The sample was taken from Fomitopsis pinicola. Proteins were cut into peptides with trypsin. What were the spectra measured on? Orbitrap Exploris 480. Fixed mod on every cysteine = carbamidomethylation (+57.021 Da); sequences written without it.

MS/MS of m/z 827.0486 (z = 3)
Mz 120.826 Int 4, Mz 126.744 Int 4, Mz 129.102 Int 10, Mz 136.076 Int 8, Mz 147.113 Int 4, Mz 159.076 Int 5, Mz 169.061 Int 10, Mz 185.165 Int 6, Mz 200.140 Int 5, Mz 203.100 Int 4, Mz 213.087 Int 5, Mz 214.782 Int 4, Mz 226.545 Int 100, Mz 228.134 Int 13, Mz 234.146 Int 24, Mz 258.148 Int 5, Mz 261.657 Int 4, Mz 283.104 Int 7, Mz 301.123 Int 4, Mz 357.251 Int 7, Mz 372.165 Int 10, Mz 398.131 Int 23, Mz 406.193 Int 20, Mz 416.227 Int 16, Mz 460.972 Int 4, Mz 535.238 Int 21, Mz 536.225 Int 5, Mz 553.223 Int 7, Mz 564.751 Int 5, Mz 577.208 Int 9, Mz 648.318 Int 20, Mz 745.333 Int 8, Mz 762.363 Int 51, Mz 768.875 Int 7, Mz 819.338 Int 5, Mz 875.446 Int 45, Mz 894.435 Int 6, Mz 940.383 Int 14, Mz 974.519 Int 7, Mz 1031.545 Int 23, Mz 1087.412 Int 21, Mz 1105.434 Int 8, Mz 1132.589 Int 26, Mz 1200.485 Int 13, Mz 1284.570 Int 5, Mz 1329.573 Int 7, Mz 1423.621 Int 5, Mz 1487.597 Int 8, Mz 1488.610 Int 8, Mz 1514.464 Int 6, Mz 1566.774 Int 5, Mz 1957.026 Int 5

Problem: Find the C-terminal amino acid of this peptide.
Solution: It is lysine (K).

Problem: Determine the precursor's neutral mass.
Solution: The value is 2478.124 Da, the product of (m/z − 1.00728) and 3.

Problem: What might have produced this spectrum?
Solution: EGNDLYHEM(+15.99)IETGVINLEGDSK
ID confidence: almost certain, 99%
Next best: none close

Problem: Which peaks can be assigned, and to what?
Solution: y7 762.36, y8 875.45, y11 1132.59, y2 234.15, y10 1031.55, b4-H2O 398.13, b9-H2O 1087.41, y5 535.24, y4 406.19, y6 648.32, b8-H2O 940.38, b10-H2O 1200.49, internal-IN 228.13, y1-H2O 129.10, b2-H2O 169.06, internal-YHEM(+15.99) 577.21, b13-NH3 1488.61, y7-NH3 745.33, b9 1105.43, b13-H2O 1487.60, imm Y 136.08, b3-H2O 283.10, y9 974.52, b9++ 553.22, y16++ 894.44, a2 159.08, internal-TGV 258.15, internal-IN-CO 200.14, y1 147.11

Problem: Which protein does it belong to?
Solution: ATP synthase subunit beta (FOMPIDRAFT_159522, S8FSB8, Fomitopsis schrenkii), residues 253 to 274.

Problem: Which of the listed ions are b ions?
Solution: b9.

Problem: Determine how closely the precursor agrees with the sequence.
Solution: The m/z should be 827.0480 in theory, so the error is +0.8 ppm.

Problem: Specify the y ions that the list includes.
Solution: y1, y2, y4, y5, y6, y7, y8, y9, y10, y11 and y16.